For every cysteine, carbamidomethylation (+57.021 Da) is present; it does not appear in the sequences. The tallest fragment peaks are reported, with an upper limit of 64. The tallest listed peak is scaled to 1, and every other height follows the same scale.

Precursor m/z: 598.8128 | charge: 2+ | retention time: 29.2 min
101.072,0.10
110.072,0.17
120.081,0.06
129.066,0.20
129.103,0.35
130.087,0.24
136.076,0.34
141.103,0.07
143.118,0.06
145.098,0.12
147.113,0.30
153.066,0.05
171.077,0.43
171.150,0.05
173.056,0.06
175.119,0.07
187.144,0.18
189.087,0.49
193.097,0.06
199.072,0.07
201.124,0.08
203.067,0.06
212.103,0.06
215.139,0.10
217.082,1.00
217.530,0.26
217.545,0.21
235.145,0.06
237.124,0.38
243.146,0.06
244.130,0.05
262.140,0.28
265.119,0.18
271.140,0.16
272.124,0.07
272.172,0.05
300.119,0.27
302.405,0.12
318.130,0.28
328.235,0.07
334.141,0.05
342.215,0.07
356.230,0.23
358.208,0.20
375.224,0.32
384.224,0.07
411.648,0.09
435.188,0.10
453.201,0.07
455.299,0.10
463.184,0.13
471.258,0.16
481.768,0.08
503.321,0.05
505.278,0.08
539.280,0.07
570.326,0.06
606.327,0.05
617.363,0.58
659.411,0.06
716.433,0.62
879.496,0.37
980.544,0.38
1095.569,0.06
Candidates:
* TDTYVK[GG]LDK (firm, 99%)
Modifications: a diglycine remnant of ubiquitin on K6 | Chemical formula: C52H85N13O19 | Calculated mass: 1195.6085 Da | Mass error: +2.2 ppm | Intensity explained: 68% | Bonds covered: 8 of 8 | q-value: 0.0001 | Protein match: DNA replication factor Cdt1 (CDT1, Q9H211) | Protein's organism: Homo sapiens | Observed mass: 1195.611 Da | Stretches of unproven order: none
Identified fragments:
101.072,0.10 (?)
110.072,0.17 (?)
120.081,0.06 (?)
129.066,0.20 (?)
129.103,0.35 (y1-H2O)
130.087,0.24 (y1-NH3)
136.076,0.34 (Y immonium)
141.103,0.07 (?)
143.118,0.06 (?)
145.098,0.12 (?)
147.113,0.30 (y1)
153.066,0.05 (?)
171.077,0.43 (?)
171.150,0.05 (?)
173.056,0.06 (?)
175.119,0.07 (?)
187.144,0.18 (?)
189.087,0.49 (a2)
193.097,0.06 (?)
199.072,0.07 (b2-H2O)
201.124,0.08 (?)
203.067,0.06 (?)
212.103,0.06 (?)
215.139,0.10 (?)
217.082,1.00 (b2)
217.530,0.26 (?)
217.545,0.21 (?)
235.145,0.06 (?)
237.124,0.38 (int. TY-CO)
243.146,0.06 (?)
244.130,0.05 (y2-H2O)
262.140,0.28 (y2)
265.119,0.18 (int. TY)
271.140,0.16 (?)
272.124,0.07 (?)
272.172,0.05 (?)
300.119,0.27 (b3-H2O)
302.405,0.12 (?)
318.130,0.28 (b3)
328.235,0.07 (int. K[GG]L-CO)
334.141,0.05 (?)
342.215,0.07 (int. VK[GG])
356.230,0.23 (int. K[GG]L)
358.208,0.20 (?)
375.224,0.32 (y3)
384.224,0.07 (?)
411.648,0.09 (?)
435.188,0.10 (?)
453.201,0.07 (?)
455.299,0.10 (int. VK[GG]L)
463.184,0.13 (b4-H2O)
471.258,0.16 (int. K[GG]LD)
481.768,0.08 (y7-H2O++)
503.321,0.05 (?)
505.278,0.08 (int. YVK[GG])
539.280,0.07 (y8-H2O++)
570.326,0.06 (int. VK[GG]LD)
606.327,0.05 (int. TYVK[GG])
617.363,0.58 (y4)
659.411,0.06 (?)
716.433,0.62 (y5)
879.496,0.37 (y6)
980.544,0.38 (y7)
1095.569,0.06 (y8)

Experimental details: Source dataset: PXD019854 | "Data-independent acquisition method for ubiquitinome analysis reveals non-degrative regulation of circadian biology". Sampled organism(s): Homo sapiens. Experimental condition: strain: U2OS; material: cells; treatment: MG132 (proteasome inhibitor); dose: 10 µM; time: 4 h; medium: DMEM with 10% fetal bovine serum; extract: diGly (K-ε-GG) antibody enrichment; fraction: pool P1. Enzyme: trypsin. Recorded with HCD fragmentation (instrument: Q Exactive).